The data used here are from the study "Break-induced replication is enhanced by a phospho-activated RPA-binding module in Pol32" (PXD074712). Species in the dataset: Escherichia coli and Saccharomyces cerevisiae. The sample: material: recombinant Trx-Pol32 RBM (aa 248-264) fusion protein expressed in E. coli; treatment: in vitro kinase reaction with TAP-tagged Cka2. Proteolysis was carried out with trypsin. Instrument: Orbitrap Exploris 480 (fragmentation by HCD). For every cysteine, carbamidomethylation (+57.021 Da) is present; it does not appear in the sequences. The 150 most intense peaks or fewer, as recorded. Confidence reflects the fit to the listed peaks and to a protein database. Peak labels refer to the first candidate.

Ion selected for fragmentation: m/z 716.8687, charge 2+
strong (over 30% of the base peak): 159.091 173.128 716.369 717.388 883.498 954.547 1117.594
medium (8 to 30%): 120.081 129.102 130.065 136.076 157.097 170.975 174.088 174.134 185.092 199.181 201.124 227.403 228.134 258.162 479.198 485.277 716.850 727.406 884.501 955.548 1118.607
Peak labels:
485.277,y5
727.406,y7 +IE
883.498,y9 +GV
954.547,y10 +A
1117.594,y11 +Y
185.092,b2 +SP
479.198,b4 +MY
157.097,a2
228.134,int. AGV
136.076,Imm-Y
884.501,y9 iso1
955.548,y10 iso1
1118.607,y11 iso1
Rank 1: SPMYAGVIEGVGPR
Estimated confidence: 90%
Lower-ranked matches: nothing close
PTMs: none
Elemental formula: C63H101N17O19S
Share of listed intensity explained: 39%
Measured neutral mass: 1431.723 Da
Order not fixed by the main ion series: S1-P2, G6-V7, I8-E9, G10-R14